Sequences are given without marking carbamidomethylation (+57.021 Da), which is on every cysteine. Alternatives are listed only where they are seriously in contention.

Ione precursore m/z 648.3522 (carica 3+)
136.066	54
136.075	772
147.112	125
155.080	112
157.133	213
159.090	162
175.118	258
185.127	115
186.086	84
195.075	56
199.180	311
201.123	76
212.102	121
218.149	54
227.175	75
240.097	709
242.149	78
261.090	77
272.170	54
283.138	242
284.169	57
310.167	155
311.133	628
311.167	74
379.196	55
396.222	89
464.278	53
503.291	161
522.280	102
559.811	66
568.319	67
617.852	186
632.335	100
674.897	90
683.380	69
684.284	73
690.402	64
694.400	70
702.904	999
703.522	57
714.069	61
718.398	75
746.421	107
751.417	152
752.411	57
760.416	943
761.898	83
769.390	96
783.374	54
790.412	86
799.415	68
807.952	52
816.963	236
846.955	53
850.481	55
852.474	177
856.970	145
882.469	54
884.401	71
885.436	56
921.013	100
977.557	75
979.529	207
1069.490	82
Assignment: [Gln->pyro-Glu]-QQAIDGLVRPLHESLQR
Match confidence: secure, 99%
Modified residues: cyclisation to pyroglutamate on the N-terminus
Matched intensity: 61%
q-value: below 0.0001
Protein match: Putative DNA recombination protein RmuC (NITMOv2_0415, A0A0K2G795)
Residues: 152-168
Protein's organism: Nitrospira moscoviensis
Observed mass: 1942.035 Da
Peak labels: 157.133: internal-AI-28, 175.118: y1, 185.127: internal-AI, 201.123: internal-SL, 212.102: a2, 240.097: b2, 242.149: internal-LQ, 283.138: a3, 311.133: b3, 503.291: y4, 522.280: b10-18^2, 559.811: y9-17^2, 568.319: y9^2, 617.852: y10^2, 632.335: y5, 702.904: y12^2, 751.417: y13-18^2, 760.416: y13^2, 769.390: y6, 790.412: b8-18, 807.952: y14-18^2, 816.963: y14^2, 852.474: y15^2, 882.469: y7, 979.529: y8

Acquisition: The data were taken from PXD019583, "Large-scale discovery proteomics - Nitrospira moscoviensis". The sample was taken from Nitrospira moscoviensis. Conditions of this sample: run type: fraction series; strain: M-1; genome: NZ_CP011801.1; material: cells; medium: NOB mineral salts medium with nitrite; setting: membrane bioreactor, steady state; extract: soluble protein fraction, high pH reversed-phase fractionated; fraction: high pH fraction 6. Digestion of the proteins employed trypsin. The instrument in this experiment was Q Exactive.